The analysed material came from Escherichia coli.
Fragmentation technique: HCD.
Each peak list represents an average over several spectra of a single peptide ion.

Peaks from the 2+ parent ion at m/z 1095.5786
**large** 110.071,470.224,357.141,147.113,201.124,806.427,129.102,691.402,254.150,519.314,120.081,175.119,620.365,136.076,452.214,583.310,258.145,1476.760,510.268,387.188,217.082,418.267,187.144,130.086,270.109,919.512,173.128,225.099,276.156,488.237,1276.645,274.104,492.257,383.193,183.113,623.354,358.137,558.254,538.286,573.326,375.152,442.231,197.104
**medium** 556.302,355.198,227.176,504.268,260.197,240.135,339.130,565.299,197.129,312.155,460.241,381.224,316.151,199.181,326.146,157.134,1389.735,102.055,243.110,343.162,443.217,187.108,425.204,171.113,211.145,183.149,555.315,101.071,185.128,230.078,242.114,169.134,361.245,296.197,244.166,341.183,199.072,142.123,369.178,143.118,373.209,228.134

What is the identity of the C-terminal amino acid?
Lysine, K.

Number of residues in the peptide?
21 amino acid residues.

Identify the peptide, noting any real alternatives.
LSEGTLLSLDNQIDATTGTIK
Match confidence: 0.99

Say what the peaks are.
470.22: b5-H2O, 147.11: y1, 201.12: b2, 806.43: y8, 129.10: y1-H2O, 691.40: y7, 519.31: y5, 620.37: y6, 583.31: b6-H2O, 1476.76: y14, 387.19: b4, 418.27: y4, 130.09: y1-NH3, 919.51: y9, 173.13: a2, 488.24: b5, 1276.65: y12, 274.10: int(SEG), 183.11: b2-H2O, 358.14: int(DNQ), 375.15: int(SEGT), 260.20: y2, 312.16: b3-H2O, 460.24: a5, 316.15: int(SLD), 1389.74: y13, 102.06: immonium E, 343.16: int(LDN), 101.07: immonium Q, 361.25: y3, 369.18: b4-H2O, 373.21: int(TGTI)

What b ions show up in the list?
b2, b4 and b5.

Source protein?
Multidrug resistance protein MdtA (mdtA, P76397), residues 271 to 291.

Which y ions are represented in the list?
y1, y2, y3, y4, y5, y6, y7, y8, y9, y12, y13 and y14.